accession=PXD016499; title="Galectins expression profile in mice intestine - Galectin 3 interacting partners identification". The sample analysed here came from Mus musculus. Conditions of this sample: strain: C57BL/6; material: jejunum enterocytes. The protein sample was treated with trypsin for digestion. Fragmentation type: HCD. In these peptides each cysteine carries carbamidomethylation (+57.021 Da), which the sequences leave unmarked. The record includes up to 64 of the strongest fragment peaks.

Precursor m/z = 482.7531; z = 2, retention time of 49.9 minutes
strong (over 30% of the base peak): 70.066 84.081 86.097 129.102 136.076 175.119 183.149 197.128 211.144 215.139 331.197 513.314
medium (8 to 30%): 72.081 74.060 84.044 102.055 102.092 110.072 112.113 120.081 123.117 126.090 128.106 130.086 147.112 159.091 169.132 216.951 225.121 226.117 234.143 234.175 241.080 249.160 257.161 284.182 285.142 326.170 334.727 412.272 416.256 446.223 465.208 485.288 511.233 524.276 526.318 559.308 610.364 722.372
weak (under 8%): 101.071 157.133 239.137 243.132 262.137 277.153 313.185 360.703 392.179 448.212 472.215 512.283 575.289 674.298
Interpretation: ELYIDPSK [99%]
Precursor mass error: +0.3 ppm | Backbone bonds with an ion: 6 of 7 | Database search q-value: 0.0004 | Protein match: NEDD8 ultimate buster 1 (Nub1, P54729) | Organism: Mus musculus
Peak assignments: y1 147.112 | y2 234.143 | y3 331.197 | y4 446.223 | y5 559.308 | y6 722.372 | b2 243.132 | y1-H2O 129.102 | y1-NH3 130.086 | y3-H2O 313.185 | b2-H2O 225.121 | a1 102.055 | a2 215.139 | internal IDP 326.170 | internal YID 392.179 | immonium P 70.066 | immonium E-H2O 84.044 | immonium K-NH3 84.081 | immonium L/I 86.097 | immonium Y 136.076